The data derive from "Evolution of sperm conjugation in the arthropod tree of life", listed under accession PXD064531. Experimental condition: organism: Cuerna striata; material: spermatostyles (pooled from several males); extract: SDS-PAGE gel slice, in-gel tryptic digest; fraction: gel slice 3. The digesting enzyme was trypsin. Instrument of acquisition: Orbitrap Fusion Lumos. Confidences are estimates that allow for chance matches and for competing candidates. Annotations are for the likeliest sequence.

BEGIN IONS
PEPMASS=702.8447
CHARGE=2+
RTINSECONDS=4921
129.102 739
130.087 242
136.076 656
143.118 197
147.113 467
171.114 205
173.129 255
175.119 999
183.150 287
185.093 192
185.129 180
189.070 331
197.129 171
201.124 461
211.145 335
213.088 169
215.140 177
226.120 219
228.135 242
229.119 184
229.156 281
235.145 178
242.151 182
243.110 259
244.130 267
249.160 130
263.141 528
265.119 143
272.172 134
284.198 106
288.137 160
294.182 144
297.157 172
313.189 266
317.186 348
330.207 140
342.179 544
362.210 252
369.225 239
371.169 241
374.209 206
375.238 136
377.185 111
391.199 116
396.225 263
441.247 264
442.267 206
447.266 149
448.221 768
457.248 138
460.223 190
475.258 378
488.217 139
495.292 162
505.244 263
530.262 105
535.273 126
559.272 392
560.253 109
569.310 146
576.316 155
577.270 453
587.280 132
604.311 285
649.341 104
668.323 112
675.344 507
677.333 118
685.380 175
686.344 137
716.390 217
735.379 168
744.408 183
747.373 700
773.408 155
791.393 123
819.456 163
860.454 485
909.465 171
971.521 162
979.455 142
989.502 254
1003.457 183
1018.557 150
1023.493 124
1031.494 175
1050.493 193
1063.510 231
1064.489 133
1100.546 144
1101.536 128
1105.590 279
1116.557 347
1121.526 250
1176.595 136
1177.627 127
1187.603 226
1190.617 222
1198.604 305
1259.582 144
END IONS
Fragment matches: y(1)-H2O = 129.102, y(1)-NH3 = 130.087, y(1) = 147.113, b(2) = 189.070, y(2)-H2O = 226.120, y(2) = 244.130, int IAV = 284.198, b(3) = 288.137, y(3) = 391.199, y(4) = 448.221, y(5) = 577.270, y(7) = 747.373, y(8) = 860.454, y(9) = 989.502, y(10)-NH3 = 1100.546, y(11)-H2O = 1198.604
What it could be:
1. MGVQEIAVEGFN(-17.03)K | 0.75
2. other | 0.25